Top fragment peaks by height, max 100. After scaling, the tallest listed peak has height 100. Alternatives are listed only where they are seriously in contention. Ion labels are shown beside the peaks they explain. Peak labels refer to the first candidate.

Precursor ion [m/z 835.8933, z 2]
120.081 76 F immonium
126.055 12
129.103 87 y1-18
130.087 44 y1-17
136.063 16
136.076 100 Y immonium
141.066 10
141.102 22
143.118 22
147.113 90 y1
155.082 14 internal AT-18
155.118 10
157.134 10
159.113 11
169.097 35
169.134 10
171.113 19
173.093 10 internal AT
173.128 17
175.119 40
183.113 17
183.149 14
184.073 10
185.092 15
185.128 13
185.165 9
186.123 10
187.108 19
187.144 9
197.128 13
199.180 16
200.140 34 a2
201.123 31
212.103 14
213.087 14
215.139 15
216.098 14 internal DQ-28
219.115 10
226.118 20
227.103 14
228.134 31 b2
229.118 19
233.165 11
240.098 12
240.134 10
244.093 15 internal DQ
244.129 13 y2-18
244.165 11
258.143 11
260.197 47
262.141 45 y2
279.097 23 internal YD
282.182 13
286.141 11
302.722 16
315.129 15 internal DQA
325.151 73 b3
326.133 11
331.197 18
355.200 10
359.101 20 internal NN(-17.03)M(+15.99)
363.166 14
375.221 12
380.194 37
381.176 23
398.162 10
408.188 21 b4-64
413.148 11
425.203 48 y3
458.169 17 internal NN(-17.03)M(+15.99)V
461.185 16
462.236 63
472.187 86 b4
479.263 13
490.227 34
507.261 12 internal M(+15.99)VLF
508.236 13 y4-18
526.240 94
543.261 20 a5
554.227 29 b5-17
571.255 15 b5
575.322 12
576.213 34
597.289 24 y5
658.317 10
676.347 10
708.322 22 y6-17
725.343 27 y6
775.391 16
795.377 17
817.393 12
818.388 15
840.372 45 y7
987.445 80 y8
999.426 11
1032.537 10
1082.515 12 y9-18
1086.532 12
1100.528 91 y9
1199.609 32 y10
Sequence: LNN(-17.03)M(+15.99)VLFDQATYDK
Confidence: 70%
Other candidates: none
Measured neutral mass: 1669.772 Da

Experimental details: The study covers Caenorhabditis elegans and Homo sapiens. Digestion enzyme: trypsin. Mass spectrometer: Q Exactive HF. Fragmentation method: HCD.